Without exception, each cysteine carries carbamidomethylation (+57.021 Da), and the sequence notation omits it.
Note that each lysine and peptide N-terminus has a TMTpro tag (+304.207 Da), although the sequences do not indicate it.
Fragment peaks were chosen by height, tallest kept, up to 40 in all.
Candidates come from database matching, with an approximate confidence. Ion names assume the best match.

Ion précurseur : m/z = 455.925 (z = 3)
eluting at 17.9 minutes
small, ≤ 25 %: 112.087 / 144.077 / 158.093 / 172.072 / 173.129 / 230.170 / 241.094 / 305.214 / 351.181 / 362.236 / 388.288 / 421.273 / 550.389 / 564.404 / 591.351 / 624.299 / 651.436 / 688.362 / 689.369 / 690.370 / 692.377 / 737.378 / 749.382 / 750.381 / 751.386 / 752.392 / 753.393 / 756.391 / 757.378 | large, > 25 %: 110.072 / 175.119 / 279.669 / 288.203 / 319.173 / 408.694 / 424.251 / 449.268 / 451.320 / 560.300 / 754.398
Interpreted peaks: 110.072 -> H immonium, 305.214 -> cleaved tag, 351.181 -> b4++, 362.236 -> b1, 408.694 -> b5++, 421.273 -> a2, 449.268 -> b2, 451.320 -> y1, 550.389 -> y2
Rank 1: GSHDDVK, probability 98%
Theoretical neutral mass: 1364.7545 Da; Intensity explained: 35%; Bond coverage: 5 of 6; Neutral mass: 1364.753 Da; Termini: one end was not made by the enzyme; Residues whose order the peaks leave open: H3-D4

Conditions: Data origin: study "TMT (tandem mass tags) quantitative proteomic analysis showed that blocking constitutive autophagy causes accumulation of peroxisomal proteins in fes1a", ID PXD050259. Species sampled: Arabidopsis thaliana. The sample: material: seedlings; medium: MS solid medium. Digestion: trypsin. The instrument in this experiment was Q Exactive HF; ions were fragmented by HCD.